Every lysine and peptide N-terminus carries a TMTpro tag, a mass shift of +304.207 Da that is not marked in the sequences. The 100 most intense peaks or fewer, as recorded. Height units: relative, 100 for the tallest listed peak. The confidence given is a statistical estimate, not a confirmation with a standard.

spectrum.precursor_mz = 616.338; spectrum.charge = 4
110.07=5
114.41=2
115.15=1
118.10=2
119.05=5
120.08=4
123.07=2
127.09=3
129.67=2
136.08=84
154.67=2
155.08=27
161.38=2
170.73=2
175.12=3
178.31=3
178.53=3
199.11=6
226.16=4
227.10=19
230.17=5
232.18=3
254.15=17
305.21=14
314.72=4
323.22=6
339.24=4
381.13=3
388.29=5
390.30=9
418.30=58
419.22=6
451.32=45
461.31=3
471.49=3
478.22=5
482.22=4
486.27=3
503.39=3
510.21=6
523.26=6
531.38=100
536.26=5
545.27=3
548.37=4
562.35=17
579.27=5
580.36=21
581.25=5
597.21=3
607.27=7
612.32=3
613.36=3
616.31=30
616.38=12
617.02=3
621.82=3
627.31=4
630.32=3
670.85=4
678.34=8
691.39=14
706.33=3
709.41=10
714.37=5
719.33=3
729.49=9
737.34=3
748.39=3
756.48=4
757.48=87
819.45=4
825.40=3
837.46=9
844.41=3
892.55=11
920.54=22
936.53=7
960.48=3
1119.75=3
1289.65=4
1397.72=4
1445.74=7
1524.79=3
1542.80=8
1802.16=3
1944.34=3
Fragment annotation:
m/z 451.32: y1
m/z 580.36: y2
m/z 709.41: y3
m/z 837.46: y4
m/z 936.53: y5
m/z 545.27: y6^2
m/z 1289.65: y8
m/z 1445.74: y10
m/z 1542.80: y11
m/z 418.30: b1
m/z 531.38: b2
m/z 757.48: b4
m/z 920.54: b5
m/z 562.35: y2-18
m/z 691.39: y3-18
m/z 819.45: y4-18
m/z 536.26: y6-18^2
m/z 714.37: y10-18^2
m/z 390.30: a1
m/z 503.39: a2
m/z 729.49: a4
m/z 892.55: a5
m/z 127.09: int PG-28
m/z 155.08: int PG
m/z 199.11: int PE-28
m/z 227.10: int PE
m/z 254.15: int PGV
m/z 381.13: int E[+23.9581]VQ
m/z 607.27: int PGVLSE[+23.9581]
m/z 136.08: immonium Y
m/z 305.21: cleaved tag
Leading candidate: LLPEYPGVLSEVQEEK and an aluminium ion in place of three protons (+23.958 Da), position not fixed by the fragments 90%
From protein: Dihydrofolate reductase (Dhfr, P00375)
Position in protein: 159-174
Neutral mass: 2461.323 Da

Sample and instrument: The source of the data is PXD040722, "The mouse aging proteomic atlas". The origin of the sample is Mus musculus. Sample details: strain: C57BL/6J; genotype: wild type; mixed in run: ages 6, 15, 24 and 30 months. Peptides were produced with trypsin as the protease. Analysis was carried out on Orbitrap Fusion Lumos.